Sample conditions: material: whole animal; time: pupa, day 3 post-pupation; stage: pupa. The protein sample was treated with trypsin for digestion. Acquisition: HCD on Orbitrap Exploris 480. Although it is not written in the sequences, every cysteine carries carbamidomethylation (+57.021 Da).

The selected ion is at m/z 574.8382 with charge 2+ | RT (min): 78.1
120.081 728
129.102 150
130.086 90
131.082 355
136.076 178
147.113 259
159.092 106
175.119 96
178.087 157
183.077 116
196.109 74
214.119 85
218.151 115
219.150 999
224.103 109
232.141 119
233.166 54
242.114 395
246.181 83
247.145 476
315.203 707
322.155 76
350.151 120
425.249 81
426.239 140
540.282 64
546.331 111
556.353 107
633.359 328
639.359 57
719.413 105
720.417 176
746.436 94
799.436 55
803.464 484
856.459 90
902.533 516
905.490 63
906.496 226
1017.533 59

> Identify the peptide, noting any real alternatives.
#1 FVVGLSGGSVVK | 0.99

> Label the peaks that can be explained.
y1 (147.113), y2 (246.181), y6 (546.331), y7 (633.359), y8 (746.436), y9 (803.464), y10 (902.533), b2 (247.145), y1-H2O (129.102), y1-NH3 (130.086), a2 (219.150), imm F (120.081)

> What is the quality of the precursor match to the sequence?
The theoretical m/z is 574.8373, which gives an error of +1.5 ppm.